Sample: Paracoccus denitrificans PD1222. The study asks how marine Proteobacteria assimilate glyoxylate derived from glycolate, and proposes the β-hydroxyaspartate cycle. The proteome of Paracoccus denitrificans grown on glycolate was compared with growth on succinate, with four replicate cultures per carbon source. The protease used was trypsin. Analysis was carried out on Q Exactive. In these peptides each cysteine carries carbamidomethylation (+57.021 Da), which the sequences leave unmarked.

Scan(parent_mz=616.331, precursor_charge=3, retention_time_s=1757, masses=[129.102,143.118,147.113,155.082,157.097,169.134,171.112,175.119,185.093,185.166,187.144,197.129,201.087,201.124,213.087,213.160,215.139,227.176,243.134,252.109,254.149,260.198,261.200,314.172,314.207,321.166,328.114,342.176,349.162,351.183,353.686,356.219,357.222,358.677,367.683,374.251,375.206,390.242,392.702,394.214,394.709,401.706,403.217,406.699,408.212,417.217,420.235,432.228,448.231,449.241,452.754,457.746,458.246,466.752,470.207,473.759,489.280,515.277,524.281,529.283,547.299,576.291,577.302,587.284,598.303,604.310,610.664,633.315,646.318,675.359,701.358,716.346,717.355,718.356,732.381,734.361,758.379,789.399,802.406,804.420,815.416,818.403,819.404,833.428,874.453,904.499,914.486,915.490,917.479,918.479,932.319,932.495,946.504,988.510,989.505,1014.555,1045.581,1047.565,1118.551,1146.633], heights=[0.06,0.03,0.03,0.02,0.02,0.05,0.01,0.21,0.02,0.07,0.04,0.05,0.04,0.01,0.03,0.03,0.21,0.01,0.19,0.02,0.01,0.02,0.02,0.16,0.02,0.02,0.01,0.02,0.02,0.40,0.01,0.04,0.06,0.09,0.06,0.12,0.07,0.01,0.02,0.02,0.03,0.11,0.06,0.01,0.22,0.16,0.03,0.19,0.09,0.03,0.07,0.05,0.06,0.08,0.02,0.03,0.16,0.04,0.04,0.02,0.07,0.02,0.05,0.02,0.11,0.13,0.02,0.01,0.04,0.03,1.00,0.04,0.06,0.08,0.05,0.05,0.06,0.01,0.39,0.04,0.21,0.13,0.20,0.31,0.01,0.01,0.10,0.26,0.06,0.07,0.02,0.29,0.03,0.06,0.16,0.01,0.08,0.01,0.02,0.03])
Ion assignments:
175.119 y(1)+
374.251 y(3)+
489.280 y(4)+
701.358 y(6)+
351.183 y(6)++
802.406 y(7)+
401.706 y(7)++
915.490 y(8)+
458.246 y(8)++
1014.555 y(9)+
874.453 y(18)++
197.129 b(2)+
254.149 b(3)+
448.231 b(5)+
547.299 b(6)+
675.359 b(8)+
732.381 b(9)+
833.428 b(10)+
417.217 b(10)++
932.495 b(11)+
466.752 b(11)++
1045.581 b(12)+
1146.633 b(13)+
357.222 y(3)-NH3+
587.284 y(5)-NH3+
342.176 y(6)-H2O++
392.702 y(7)-H2O++
449.241 y(8)-H2O++
529.283 b(6)-H2O+
815.416 b(10)-H2O+
408.212 b(10)-H2O++
914.486 b(11)-H2O+
457.746 b(11)-H2O++
169.134 a(2)+
420.235 a(5)+
904.499 a(11)+
129.102 int. VG-CO
155.082 int. PG
157.097 int. VG
185.093 int. PD-CO
185.166 int. VL-CO
187.144 int. LT-CO
201.124 int. TV
213.087 int. PD
213.160 int. VL
215.139 int. LT
252.109 int. GGH
314.207 int. TVL
328.114 int. PDD
349.162 int. PGGH
Interpretation: VPGGHVGAGTVLTPDDAKR
Reliability: 99%
Molecular formula: C79H131N25O26 | Bond coverage: 14 of 18 | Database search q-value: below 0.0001 | Observed mass: 1845.971 Da | Stretches of unproven order: G4-H5, G7-A8, P14-D15, A17-K18
Likely also present: IEAVTAEDVQR [z=2] - b(2)+ 243.134, b(3)+ 314.172, y(5)+ 646.318, y(6)+ 717.355, y(7)+ 818.403, y(9)+ 988.510